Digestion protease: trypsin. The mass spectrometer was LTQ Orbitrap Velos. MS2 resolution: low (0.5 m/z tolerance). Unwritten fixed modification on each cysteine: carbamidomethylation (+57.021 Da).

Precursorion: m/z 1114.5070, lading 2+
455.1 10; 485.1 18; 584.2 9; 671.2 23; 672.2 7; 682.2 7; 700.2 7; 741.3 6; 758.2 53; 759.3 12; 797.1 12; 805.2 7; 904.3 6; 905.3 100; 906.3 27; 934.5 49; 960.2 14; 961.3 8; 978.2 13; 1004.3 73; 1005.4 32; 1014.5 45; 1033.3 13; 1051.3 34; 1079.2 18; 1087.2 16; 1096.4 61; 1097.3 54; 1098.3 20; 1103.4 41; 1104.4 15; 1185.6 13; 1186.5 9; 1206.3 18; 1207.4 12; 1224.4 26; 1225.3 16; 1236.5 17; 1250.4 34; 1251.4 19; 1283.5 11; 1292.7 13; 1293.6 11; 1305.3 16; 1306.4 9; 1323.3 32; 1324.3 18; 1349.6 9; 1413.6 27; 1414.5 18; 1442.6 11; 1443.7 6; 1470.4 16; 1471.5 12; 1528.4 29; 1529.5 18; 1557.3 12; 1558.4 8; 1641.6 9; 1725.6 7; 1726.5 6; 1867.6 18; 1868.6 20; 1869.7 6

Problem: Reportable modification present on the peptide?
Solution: The answer is yes: a heavy SILAC label on R19.

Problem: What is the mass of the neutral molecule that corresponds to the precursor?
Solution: 2226.999 Da, which is the difference m/z − 1.00728 multiplied by 2.

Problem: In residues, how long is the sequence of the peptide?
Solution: The peptide has 19 residues.

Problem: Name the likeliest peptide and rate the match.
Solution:
1. EACPELDYFVVFSSVSCGR[Label:13C(6)] [99%]

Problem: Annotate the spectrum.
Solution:
485.1,y4
584.2,y5
671.2,y6
682.2,b6-H2O
700.2,b6
741.3,y7-NH3
758.2,y7
759.3,y7 isotope
797.1,b7-H2O
905.3,y8
906.3,y8 isotope
934.5,y16 2+
960.2,b8-H2O
961.3,b8-H2O isotope
978.2,b8
1004.3,y9
1005.4,y9 isotope
1014.5,y17 2+
1103.4,y10
1104.4,y10 isotope
1206.3,b10-H2O
1207.4,b10-H2O isotope
1224.4,b10
1225.3,b10 isotope
1250.4,y11
1251.4,y11 isotope
1323.3,b11
1324.3,b11 isotope
1413.6,y12
1414.5,y12 isotope
1470.4,b12
1471.5,b12 isotope
1528.4,y13
1529.5,y13 isotope
1641.6,y14
1725.6,b15-H2O
1726.5,b15-H2O isotope

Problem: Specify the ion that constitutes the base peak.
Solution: Assignment for m/z 905.3: y8, i.e. the last 8 residues (FSSVSCGR), charge 1+.

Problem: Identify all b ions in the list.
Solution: b6, b8, b10, b11 and b12.